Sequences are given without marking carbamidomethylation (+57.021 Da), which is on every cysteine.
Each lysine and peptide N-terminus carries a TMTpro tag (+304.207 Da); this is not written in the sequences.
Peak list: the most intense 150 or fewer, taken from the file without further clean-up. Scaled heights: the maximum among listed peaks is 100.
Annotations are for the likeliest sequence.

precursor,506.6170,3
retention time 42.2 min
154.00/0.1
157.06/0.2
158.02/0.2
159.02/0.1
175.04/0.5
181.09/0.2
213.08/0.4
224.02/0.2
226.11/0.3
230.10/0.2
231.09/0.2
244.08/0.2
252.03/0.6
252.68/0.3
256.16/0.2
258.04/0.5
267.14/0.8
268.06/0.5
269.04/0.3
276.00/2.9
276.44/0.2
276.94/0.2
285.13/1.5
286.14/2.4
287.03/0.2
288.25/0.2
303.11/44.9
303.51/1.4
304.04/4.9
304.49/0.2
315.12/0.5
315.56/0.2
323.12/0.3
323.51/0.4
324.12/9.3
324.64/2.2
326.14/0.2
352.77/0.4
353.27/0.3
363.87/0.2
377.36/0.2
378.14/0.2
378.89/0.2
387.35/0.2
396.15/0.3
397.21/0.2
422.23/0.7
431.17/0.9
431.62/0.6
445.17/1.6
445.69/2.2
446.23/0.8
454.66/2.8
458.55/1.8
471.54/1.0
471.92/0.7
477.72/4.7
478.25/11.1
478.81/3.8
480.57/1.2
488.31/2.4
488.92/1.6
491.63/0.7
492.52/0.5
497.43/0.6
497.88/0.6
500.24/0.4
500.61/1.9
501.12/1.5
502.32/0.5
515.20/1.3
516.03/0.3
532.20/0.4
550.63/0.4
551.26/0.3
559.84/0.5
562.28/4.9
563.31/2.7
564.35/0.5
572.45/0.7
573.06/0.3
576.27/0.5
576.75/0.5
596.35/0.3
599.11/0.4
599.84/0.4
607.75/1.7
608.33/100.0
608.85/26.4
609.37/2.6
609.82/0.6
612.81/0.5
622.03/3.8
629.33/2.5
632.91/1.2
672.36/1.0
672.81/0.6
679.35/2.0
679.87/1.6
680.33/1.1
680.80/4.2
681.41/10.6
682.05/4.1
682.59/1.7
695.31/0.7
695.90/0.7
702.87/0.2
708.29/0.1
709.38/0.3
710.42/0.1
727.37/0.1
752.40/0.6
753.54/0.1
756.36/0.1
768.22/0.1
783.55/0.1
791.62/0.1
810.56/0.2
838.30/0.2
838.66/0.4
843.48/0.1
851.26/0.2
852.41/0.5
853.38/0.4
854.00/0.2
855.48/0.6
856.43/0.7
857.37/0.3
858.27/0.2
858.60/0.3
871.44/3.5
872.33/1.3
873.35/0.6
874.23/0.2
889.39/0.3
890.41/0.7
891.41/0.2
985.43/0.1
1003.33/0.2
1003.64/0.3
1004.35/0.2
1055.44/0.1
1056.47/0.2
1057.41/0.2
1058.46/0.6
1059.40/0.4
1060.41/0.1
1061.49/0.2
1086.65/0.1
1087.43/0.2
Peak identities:
303.11,y2
871.44,y8
324.12,b3^2
445.69,b6^2
608.33,b9^2
286.14,y2-17
629.33,b3-18
872.33,y8 M+1
Best hit: RADGSVIPDQR (0.90)
Monoisotopic mass: 1516.8282 Da
Error: +0.6 ppm
Intensity explained: 51%
Bond coverage: 3 of 10
Source protein: phosphoserine phosphatase (KY5_1405c, A0A291Q4J3)
Organism: Streptomyces formicae
Residues whose order the peaks leave open: R1-D3, G4-V6, I7-D9, Q10-R11

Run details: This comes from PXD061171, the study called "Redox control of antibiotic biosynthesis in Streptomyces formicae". Sample origin: Streptomyces formicae. Sample conditions: material: whole-cell biomass; medium: SFM agar; time: 5 days growth. The protease here was trypsin. Spectra were recorded on Orbitrap Eclipse using CID fragmentation. Expect fragment mass errors of up to 0.5 m/z.